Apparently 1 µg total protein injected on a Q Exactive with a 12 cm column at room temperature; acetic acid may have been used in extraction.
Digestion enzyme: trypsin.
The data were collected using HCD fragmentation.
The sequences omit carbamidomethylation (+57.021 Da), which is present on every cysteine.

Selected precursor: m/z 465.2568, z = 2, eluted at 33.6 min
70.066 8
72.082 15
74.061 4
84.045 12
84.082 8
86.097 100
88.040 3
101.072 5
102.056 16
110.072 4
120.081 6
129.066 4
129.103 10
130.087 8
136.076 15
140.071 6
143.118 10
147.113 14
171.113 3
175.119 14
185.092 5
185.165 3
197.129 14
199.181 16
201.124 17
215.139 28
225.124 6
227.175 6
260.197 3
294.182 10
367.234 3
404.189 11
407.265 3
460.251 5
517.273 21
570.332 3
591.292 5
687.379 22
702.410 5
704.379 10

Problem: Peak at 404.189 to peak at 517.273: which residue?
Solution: Taking the difference yields 113.084, in agreement with leucine or isoleucine (L/I), residue mass 113.084.

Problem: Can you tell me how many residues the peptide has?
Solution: Peptide length = 8 residues.

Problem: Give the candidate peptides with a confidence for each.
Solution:
#1 EIGLLNDR, high, 98%

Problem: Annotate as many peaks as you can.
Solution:
ion	m/z
imm(L/I)	86.097
a2	215.139
y6	687.379
y4	517.273
LL-CO internal	199.181
a1	102.056
y1	175.119
imm(E-H2O)	84.045
y3	404.189
IG-CO internal	143.118
LL internal	227.175
b2-H2O	225.124
IG internal	171.113
imm(D)	88.040

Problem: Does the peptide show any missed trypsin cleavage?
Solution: Count: 0.

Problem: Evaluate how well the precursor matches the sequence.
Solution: Using the theoretical m/z of 465.2562, one obtains an error of +1.3 ppm.

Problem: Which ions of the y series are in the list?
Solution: y1, y3, y4 and y6.

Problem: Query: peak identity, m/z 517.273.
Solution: The m/z 517.273 peak is y4, meaning the last 4 residues (LNDR), charge 1+.